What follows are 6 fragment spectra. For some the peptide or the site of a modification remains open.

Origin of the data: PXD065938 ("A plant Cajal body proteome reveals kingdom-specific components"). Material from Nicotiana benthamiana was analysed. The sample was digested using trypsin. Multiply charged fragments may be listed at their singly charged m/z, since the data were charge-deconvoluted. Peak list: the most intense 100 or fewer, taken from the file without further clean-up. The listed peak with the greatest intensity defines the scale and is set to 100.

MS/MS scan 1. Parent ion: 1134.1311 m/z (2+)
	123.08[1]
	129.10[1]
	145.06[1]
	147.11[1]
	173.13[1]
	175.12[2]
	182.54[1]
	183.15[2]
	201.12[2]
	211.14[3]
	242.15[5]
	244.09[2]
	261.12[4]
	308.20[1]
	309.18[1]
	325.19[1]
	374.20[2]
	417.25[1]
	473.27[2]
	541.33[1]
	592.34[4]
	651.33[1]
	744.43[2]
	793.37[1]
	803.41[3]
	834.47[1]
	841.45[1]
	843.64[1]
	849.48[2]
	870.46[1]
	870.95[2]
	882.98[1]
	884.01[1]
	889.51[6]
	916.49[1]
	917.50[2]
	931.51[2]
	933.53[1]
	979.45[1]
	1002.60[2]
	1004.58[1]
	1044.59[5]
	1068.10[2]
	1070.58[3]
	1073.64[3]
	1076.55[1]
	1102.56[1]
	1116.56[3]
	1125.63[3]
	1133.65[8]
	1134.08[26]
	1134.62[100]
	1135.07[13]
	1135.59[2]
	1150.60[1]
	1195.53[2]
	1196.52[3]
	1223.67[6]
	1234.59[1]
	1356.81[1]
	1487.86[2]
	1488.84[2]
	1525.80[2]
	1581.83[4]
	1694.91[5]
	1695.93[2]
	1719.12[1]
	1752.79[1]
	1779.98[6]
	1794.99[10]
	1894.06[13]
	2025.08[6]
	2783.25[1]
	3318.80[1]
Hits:
1. LPPNFSFLKPPIDDIVVLQN as its M+1 isotope, probability 99%
Bonds covered: 12 of 19
Peaks accounted for:
183.15,a2
211.14,b2
244.09,y2-17
261.12,y2
308.20,b3
374.20,y3
473.27,y4
803.41,b7
849.48,y15(2+)
916.49,b8
917.50,b8 13C
1044.59,b9
1125.63,y10
1581.83,b14
1694.91,b15

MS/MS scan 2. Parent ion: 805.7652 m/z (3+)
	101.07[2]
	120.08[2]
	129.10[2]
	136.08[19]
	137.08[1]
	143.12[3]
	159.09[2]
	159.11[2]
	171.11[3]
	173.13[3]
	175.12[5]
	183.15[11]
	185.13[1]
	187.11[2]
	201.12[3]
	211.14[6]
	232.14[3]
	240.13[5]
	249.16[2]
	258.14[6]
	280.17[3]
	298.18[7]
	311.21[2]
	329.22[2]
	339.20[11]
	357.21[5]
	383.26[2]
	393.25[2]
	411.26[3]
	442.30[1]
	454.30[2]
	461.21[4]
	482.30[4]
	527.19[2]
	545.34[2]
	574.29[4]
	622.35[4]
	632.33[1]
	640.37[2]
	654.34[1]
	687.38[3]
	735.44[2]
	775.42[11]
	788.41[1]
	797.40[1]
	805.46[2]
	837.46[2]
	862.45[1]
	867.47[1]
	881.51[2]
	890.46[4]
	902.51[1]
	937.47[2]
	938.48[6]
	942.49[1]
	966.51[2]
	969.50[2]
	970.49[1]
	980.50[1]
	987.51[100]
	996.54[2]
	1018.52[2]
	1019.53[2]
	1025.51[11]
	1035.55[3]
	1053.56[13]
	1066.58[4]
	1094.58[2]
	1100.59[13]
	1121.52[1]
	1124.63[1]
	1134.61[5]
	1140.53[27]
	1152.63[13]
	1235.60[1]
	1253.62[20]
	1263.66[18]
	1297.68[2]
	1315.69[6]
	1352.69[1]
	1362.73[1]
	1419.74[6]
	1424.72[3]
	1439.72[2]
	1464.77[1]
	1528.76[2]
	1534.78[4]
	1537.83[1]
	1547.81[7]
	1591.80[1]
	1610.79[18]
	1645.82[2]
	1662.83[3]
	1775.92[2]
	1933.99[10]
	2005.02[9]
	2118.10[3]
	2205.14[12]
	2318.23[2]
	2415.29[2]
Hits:
1. PLSLAGTLQDGVYIPDTEKLER, probability 99%
Error: +1.8 ppm; Bonds covered: 16 of 21
Peaks accounted for:
101.07,imm(Q)
136.08,imm(Y)
137.08,imm(Y) 13C
173.13,int(LS-28)
175.12,y1
183.15,a2
185.13,int(LA)
201.12,int(LS)
211.14,b2
240.13,int(EK-18)
258.14,int(EK)
280.17,b3-18
298.18,b3
383.26,a4
393.25,b4-18
411.26,b4
454.30,a5
482.30,b5
545.34,y4
622.35,b7-18
632.33,y10(2+)
640.37,b7
735.44,b8-18
881.51,b9
890.46,y7
969.50,y8-18
970.49,y8-17
987.51,y8
996.54,b10
1035.55,b11-18
1053.56,b11
1100.59,y9
1124.63,a12
1134.61,b12-18
1152.63,b12
1263.66,y10
1297.68,b13-18
1315.69,b13
1362.73,y11
1419.74,y12
1534.78,y13
1662.83,y14
1775.92,y15
1933.99,y17
2005.02,y18
2118.10,y19
2205.14,y20
2318.23,y21

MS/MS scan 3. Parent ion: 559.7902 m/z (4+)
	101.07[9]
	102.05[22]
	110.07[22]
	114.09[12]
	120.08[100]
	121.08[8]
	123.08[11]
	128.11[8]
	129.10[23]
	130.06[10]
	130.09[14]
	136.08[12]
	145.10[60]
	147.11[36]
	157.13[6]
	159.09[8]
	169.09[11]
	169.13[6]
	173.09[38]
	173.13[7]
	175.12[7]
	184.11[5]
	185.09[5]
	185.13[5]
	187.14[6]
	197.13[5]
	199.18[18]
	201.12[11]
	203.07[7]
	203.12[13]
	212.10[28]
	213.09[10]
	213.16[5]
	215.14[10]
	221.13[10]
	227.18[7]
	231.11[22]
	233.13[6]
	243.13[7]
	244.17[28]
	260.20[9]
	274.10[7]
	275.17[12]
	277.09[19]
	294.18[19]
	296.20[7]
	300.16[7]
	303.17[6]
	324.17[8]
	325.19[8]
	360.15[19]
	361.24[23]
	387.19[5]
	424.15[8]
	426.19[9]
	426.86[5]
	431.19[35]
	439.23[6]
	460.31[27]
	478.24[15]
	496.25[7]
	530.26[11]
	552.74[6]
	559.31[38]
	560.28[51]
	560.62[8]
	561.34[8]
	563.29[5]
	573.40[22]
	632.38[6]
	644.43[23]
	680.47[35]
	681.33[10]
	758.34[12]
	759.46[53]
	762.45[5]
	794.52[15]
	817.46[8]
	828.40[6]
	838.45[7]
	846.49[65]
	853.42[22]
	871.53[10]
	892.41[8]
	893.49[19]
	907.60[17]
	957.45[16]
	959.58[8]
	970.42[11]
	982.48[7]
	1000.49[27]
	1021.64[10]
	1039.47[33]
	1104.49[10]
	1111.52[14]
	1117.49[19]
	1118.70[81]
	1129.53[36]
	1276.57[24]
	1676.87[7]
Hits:
1. TASVHPPYFEM(+15.99)ISDAIVTLK as its M+1 isotope, probability 99%
Bonds covered: 14 of 19
Peaks accounted for:
102.05,imm(E)
110.07,imm(H)
120.08,imm(F)
121.08,imm(F) 13C
129.10,y1-18
130.09,y1-17
136.08,imm(Y)
145.10,a2
147.11,y1
157.13,int(AI-28)
173.09,b2
173.13,int(IS-28)
185.13,int(AI)
187.14,int(TL-28)
197.13,int(TL-18)
201.12,int(IS)
203.07,int(SD)
213.16,int(IV)
215.14,int(TL)
260.20,y2
274.10,int(SDA)
277.09,int(EM(+15.99))
300.16,int(DAI)
324.17,int(SVH)
361.24,y3
387.19,int(ISDA)
424.15,int(FEM(+15.99))
460.31,y4
478.24,b5-18
496.25,b5
573.40,y5
644.43,y6
759.46,y7
846.49,y8
853.42,b8
959.58,y9
982.48,b9-18
1000.49,b9
1111.52,b10-18
1129.53,b10
1276.57,b11

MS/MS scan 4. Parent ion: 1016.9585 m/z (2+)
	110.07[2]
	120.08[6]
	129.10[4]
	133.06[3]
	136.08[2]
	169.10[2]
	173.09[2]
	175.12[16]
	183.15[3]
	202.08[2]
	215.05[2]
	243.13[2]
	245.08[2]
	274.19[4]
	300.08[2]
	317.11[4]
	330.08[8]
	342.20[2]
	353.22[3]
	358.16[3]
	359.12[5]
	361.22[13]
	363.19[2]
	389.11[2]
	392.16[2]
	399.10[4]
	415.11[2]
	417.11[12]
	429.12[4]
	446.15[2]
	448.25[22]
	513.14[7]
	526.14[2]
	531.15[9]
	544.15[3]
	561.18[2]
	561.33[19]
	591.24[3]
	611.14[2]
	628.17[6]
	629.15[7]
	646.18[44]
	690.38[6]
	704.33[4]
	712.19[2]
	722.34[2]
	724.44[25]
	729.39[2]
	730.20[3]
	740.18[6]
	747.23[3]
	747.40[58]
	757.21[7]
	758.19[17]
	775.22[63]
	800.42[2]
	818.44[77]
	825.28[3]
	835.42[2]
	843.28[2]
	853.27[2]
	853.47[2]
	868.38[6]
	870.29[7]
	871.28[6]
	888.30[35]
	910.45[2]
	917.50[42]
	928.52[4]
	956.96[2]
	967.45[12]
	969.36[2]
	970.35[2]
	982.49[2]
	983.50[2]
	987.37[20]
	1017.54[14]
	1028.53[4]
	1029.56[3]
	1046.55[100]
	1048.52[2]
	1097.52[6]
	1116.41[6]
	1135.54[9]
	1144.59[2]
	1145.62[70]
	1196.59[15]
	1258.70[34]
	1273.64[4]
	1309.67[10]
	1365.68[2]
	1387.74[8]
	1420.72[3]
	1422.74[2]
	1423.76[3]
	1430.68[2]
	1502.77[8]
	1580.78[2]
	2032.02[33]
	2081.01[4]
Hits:
1. C(+39.99)ADSNDELVEVAGEISSVR, probability 75%
2. something else, probability 25%
Peaks accounted for:
175.12,y1
202.08,int(SN)
215.05,b2
243.13,int(EL)
245.08,int(DE)
274.19,y2
317.11,int(DSN)
330.08,b3
342.20,int(ELV)
358.16,int(DEL)
359.12,int(NDE)
361.22,y3
389.11,a4
399.10,b4-18
417.11,b4
446.15,int(SNDE)
448.25,y4
513.14,b5-18
531.15,b5
561.33,y5
628.17,b6-18
629.15,b6-17
646.18,b6
690.38,y6
729.39,y7-18
747.23,a7
747.40,y7
757.21,b7-18
758.19,b7-17
775.22,b7
800.42,y8-18
818.44,y8
870.29,b8-18
871.28,b8-17
888.30,b8
917.50,y9
969.36,b9-18
970.35,b9-17
987.37,b9
1028.53,y10-18
1046.55,y10
1116.41,b10
1145.62,y11
1258.70,y12
1387.74,y13
1502.77,y14

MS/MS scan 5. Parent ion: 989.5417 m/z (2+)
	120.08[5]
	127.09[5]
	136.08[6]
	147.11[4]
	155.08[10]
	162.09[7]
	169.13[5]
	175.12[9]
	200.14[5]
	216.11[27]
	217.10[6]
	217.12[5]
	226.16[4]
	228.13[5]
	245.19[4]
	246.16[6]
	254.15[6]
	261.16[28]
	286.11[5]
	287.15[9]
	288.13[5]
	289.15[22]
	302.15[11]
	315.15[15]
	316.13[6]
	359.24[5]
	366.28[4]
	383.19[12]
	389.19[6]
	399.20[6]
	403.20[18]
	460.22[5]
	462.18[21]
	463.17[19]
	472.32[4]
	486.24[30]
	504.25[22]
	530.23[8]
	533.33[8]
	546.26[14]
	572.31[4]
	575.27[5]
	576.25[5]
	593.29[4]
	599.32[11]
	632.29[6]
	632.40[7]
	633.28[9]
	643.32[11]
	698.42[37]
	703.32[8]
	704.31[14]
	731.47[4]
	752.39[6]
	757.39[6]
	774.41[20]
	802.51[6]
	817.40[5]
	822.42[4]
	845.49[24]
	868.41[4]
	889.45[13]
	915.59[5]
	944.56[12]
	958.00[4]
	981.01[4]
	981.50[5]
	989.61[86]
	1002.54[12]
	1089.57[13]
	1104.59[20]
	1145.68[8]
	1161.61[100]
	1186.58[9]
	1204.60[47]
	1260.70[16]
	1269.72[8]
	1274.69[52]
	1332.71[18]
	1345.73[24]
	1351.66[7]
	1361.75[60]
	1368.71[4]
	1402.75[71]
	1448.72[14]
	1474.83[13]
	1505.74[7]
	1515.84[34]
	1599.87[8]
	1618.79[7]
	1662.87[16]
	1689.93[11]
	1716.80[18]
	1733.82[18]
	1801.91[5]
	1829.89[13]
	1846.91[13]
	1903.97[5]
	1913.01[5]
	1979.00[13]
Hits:
1. (+26.02)-VYNTLTDTELAVVTSVVK, probability 85%
2. something else, probability 15%
Error: +0.9 ppm; Bonds covered: 12 of 17
Peaks accounted for:
136.08,imm(Y)
147.11,y1
261.16,a2
289.15,b2
403.20,b3
486.24,b4-18
504.25,b4
533.33,y5
599.32,b5-18
632.40,y6
731.47,y7
802.51,y8
915.59,y9
1145.68,y11
1260.70,y12
1361.75,y13
1474.83,y14
1689.93,y16

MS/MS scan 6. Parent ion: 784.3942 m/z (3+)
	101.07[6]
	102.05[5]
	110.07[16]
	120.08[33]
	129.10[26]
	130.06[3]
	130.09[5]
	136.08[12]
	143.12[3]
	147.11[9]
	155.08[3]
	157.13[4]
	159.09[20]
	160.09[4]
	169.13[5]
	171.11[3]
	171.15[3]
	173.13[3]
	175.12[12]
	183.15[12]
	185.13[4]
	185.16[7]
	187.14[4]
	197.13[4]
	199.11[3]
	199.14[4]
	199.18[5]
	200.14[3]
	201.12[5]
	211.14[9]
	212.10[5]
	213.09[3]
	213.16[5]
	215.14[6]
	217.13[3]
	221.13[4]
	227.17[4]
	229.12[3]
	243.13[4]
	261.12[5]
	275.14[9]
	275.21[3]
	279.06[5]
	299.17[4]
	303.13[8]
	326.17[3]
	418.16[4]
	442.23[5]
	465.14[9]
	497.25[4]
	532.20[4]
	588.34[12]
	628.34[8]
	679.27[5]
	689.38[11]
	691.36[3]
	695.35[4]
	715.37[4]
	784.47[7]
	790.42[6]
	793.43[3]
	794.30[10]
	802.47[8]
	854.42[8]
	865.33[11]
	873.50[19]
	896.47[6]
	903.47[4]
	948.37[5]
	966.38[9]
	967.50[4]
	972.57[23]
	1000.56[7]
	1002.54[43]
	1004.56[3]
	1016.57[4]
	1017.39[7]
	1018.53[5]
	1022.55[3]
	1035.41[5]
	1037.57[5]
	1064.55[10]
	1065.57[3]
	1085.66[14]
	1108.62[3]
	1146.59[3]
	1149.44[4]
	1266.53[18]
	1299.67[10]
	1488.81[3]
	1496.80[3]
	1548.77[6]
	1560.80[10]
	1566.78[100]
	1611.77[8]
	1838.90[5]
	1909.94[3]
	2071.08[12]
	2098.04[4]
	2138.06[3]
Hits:
1. (+26.02)-FEDNFDATSNVIVAITPTDKK, probability 90%
Error: -3.6 ppm; Bonds covered: 15 of 20
Peaks accounted for:
102.05,imm(E)
120.08,imm(F)
129.10,y1-18
130.09,y1-17
147.11,y1
275.14,a2
275.21,y2
303.13,b2
418.16,b3
442.23,int(PTDK)
532.20,b4
588.34,y5
679.27,b5
689.38,y6
794.30,b6
802.47,y7
865.33,b7
873.50,y8
948.37,b8-18
966.38,b8
972.57,y9
1035.41,b9-18
1085.66,y10
1149.44,b10-18
1266.53,b11